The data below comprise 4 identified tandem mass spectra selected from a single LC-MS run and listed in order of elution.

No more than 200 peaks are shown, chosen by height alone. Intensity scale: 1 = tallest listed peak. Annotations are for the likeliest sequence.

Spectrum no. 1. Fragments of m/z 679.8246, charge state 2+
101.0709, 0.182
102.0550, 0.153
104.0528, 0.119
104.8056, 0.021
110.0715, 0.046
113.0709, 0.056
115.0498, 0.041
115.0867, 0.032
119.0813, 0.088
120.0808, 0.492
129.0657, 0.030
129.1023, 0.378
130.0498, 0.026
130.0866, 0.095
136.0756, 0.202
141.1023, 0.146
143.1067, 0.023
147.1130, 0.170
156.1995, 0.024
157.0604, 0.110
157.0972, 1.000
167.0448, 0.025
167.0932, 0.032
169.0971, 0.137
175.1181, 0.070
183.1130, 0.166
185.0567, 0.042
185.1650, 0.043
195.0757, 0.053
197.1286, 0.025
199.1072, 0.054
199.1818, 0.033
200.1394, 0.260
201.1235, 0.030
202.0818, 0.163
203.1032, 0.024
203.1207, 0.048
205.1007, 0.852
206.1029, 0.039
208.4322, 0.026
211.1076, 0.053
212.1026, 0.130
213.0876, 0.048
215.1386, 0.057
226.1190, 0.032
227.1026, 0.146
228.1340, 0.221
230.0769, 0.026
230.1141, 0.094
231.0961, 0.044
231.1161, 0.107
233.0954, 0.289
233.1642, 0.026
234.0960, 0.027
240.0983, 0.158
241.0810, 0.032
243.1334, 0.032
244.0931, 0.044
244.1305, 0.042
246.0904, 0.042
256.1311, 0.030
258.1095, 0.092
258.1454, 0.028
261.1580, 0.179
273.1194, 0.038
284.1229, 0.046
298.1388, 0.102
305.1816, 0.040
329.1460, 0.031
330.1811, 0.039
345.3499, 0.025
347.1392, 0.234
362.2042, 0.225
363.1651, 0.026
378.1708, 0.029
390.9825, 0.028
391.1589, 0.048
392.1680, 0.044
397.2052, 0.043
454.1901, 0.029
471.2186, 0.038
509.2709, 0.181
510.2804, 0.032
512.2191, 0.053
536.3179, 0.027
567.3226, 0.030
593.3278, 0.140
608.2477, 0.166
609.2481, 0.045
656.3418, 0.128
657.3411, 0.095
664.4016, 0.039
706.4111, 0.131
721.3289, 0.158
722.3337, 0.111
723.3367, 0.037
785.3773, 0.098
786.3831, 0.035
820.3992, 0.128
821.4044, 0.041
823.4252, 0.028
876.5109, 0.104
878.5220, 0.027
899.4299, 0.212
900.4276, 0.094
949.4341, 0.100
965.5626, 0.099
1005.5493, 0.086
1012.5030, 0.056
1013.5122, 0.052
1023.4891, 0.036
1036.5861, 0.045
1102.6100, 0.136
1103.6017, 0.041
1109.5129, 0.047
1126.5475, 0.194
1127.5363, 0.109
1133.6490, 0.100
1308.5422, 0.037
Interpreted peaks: 147.1130 y1 +K; 261.1580 y2 +N; 362.2042 y3 +T; 509.2709 y4 +F; 656.3418 y5 +F; 785.3773 y6 +E; 899.4299 y7 +N; 1012.5030 y8 +L; 1126.5475 y9 +N; 233.0954 b2 +TM; 347.1392 b3 +N; 129.1023 y1-H2O; 130.0866 y1-NH3; 244.1305 y2-NH3; 1109.5129 y9-NH3; 205.1007 a2; 363.1651 internal FTN; 391.1589 internal NEF; 471.2186 internal NLNE; 102.0550 immonium E; 104.0528 immonium M; 120.0808 immonium F; 206.1029 a2 M+1; 234.0960 b2 M+1; 657.3411 y5 M+1; 786.3831 y6 M+1; 900.4276 y7 M+1; 1013.5122 y8 M+1
Top candidate: TMNLNEFFTNK 0.99
PTMs: none; Elemental formula: C60H91N15O19S; Monoisotopic mass: 1357.6336 Da

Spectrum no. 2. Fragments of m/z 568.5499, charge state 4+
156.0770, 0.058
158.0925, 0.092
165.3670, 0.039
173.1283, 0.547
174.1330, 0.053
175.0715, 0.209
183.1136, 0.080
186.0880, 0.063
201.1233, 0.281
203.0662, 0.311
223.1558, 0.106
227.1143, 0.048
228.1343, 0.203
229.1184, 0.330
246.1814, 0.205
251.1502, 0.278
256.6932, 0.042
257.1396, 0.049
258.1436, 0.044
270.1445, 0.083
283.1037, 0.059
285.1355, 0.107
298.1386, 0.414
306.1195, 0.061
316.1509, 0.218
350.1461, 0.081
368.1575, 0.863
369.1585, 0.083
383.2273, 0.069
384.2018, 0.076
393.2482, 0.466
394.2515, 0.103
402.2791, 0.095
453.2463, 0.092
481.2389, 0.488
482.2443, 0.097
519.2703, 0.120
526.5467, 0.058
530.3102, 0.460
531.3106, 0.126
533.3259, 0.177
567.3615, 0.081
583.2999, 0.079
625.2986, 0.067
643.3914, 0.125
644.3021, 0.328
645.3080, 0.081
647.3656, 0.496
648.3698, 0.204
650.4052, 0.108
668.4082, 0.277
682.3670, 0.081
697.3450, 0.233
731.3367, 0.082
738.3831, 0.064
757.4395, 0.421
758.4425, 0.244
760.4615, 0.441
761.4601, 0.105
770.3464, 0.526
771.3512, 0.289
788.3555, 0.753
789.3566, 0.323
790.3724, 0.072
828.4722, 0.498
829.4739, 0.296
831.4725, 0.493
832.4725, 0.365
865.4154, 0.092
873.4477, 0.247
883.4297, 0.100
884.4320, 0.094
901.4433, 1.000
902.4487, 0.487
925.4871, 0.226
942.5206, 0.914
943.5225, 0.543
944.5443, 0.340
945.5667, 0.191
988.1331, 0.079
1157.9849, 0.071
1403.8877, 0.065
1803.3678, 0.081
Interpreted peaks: 246.1814 y2 +VK; 393.2482 y3 +F; 530.3102 y4 +H; 643.3914 y5 +L; 757.4395 y6 +N; 828.4722 y7 +A; 942.5206 y8 +N; 368.1575 b3 +TEH; 481.2389 b4 +L; 644.3021 b5 +Y; 731.3367 b6 +S; 788.3555 b7 +G; 901.4433 b8 +L; 257.1396 y4-NH3^2; 925.4871 y8-NH3; 350.1461 b3-H2O; 770.3464 b7-H2O; 883.4297 b8-H2O; 453.2463 a4; 873.4477 a8; 158.0925 internal NA-CO; 173.1283 internal SL-CO; 175.0715 internal DS-CO; 183.1136 internal SL-H2O; 186.0880 internal NA; 201.1233 internal SL; 203.0662 internal DS; 223.1558 internal HL-CO; 228.1343 internal LN; 229.1184 internal ID; 251.1502 internal HL; 258.1436 internal SGL; 285.1355 internal HF; 298.1386 internal IDS-H2O; 316.1509 internal IDS; 384.2018 internal HFV; 174.1330 internal SL-CO M+1; 369.1585 b3 M+1; 394.2515 y3 M+1; 482.2443 b4 M+1; 531.3106 y4 M+1; 645.3080 b5 M+1; 758.4425 y6 M+1; 771.3512 b7-H2O M+1; 789.3566 b7 M+1; 829.4739 y7 M+1; 884.4320 b8-H2O M+1; 902.4487 b8 M+1; 943.5225 y8 M+1
Top candidate: TEHLYSGLIDSLNANLHFVK 0.99
PTMs: none; Elemental formula: C103H159N27O31; Monoisotopic mass: 2270.1695 Da
Likely also present: SRPLLTYILNMVRK/3 at m/z 568.67, with 533.3259 y4; 567.3615 b5; 647.3656 y5; 668.4082 b6; 831.4725 b7

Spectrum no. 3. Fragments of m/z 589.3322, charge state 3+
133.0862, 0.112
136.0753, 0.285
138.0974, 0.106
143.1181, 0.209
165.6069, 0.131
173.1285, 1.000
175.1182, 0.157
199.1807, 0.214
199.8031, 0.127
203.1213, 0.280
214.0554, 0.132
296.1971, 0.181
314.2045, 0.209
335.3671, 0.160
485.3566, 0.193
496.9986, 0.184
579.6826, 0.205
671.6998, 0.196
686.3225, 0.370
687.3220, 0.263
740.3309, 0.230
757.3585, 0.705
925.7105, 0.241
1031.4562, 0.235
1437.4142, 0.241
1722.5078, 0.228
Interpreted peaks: 175.1182 y1 +R; 686.3225 y6; 757.3585 y7 +A; 314.2045 b3 +TVL; 740.3309 y7-NH3; 296.1971 b3-H2O; 173.1285 a2; 687.3220 y6 M+1
Top candidate: TVLLEGILGIANGENPR 0.90
PTMs: none; Elemental formula: C77H132N22O25; Monoisotopic mass: 1764.9734 Da

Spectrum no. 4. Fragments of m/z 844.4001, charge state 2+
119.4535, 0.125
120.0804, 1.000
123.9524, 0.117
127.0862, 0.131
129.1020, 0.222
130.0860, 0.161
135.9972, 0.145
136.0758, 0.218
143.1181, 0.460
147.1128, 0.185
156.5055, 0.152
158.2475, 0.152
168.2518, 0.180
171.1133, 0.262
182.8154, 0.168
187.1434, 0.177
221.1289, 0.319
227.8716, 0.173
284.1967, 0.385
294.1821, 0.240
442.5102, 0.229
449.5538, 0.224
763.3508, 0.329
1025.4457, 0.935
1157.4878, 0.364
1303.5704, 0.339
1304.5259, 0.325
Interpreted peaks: 763.3508 y8; 1025.4457 y10 +DF; 171.1133 b2 +GI; 284.1967 b3 +L; 143.1181 a2; 120.0804 immonium F
Top candidate: GILTFMDFC[Carbamidomethyl]SGIGGGR 0.90
PTMs: carbamidomethylation on C9; Elemental formula: C73H114N20O22S2; Monoisotopic mass: 1686.7858 Da

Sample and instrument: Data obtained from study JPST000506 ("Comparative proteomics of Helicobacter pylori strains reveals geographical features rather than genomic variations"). Conditions of this sample: organism: Helicobacter pylori. enzyme=trypsin.